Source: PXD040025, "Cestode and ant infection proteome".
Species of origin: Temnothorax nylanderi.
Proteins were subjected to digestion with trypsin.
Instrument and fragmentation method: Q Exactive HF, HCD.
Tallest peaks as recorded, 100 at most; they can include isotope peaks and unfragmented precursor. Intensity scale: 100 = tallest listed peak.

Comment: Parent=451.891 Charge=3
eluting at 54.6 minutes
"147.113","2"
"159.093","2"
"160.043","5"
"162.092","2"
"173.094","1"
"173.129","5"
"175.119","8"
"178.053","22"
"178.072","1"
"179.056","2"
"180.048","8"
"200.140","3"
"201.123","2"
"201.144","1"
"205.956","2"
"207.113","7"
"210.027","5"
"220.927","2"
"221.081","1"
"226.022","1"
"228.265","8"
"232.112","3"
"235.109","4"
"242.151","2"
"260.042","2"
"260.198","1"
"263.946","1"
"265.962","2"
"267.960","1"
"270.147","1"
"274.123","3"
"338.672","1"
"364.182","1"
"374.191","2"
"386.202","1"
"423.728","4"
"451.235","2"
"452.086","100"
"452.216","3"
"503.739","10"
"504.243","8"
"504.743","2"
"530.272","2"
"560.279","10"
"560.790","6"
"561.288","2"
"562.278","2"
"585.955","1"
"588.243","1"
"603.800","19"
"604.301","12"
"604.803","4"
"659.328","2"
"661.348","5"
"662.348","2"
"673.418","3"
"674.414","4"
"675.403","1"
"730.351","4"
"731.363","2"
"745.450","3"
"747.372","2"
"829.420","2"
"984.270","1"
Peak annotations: 175.119 y1, 338.672 y5²⁺, 747.372 y6, 374.191 y6²⁺, 423.728 y7²⁺, 503.739 y8²⁺, 560.279 y9²⁺, 603.800 y10²⁺, 235.109 b2, 530.272 y4-NH3, 730.351 y6-NH3, 829.420 y7-NH3, 207.113 a2, 504.243 y8²⁺ 13C, 504.743 y8²⁺ 13C2, 604.301 y10²⁺ 13C, 604.803 y10²⁺ 13C2
Sequence: FSLC[+57.0215]VAEESRR, probability 99%
Modifications: carbamidomethylation on C4; Calculated mass: 1352.6507 Da; Explained intensity: 30%; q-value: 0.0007; From protein: Uncharacterized protein LOC112457863 isoform X1 (LOC112457863, A0A6J1Q427); Neutral mass: 1352.651 Da